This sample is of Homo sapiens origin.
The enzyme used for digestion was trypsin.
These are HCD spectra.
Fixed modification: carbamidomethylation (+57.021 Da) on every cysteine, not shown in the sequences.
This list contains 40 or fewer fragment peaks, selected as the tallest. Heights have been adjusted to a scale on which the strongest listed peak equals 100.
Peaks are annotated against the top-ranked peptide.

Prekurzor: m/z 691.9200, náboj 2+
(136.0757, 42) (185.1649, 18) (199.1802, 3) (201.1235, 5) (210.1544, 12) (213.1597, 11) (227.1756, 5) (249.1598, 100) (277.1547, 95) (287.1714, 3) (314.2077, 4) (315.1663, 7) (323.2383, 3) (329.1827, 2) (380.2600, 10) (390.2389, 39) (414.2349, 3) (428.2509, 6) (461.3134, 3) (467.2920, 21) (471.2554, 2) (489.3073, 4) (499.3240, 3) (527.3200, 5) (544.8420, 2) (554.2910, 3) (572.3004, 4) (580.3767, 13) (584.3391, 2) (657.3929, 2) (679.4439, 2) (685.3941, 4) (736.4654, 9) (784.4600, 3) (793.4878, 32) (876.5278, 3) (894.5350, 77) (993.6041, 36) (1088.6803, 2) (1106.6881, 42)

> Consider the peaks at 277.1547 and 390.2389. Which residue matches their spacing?
Here the gap is 113.0842, a match for leucine or isoleucine (L/I) with its residue mass of 113.0841.

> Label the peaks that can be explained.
{"y2": 210.1544, "y3": 323.2383, "y4": 380.2600, "y5": 467.2920, "y6": 580.3767, "y7": 679.4439, "y8": 736.4654, "y9": 793.4878, "y10": 894.5350, "y11": 993.6041, "y12": 1106.6881, "b2": 277.1547, "b3": 390.2389, "b4": 489.3073, "y10-H2O": 876.5278, "y12-H2O": 1088.6803, "y12-H2O²⁺": 544.8420, "a2": 249.1598, "a4": 461.3134, "internal LV-CO": 185.1649, "internal IL-CO": 199.1802, "internal VT": 201.1235, "internal LV": 213.1597, "internal IL": 227.1756, "internal LVT": 314.2077, "internal VTGG": 315.1663, "imm. Y": 136.0757}

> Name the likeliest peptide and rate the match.
YILVTGGVISGIGK[+6.0201]
Confidence: near certain

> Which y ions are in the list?
y2, y3, y4, y5, y6, y7, y8, y9, y10, y11 and y12.

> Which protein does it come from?
CTP synthase 1 (CTPS1, P17812), residues 3 to 16; it is shared, with other genes numbering 1.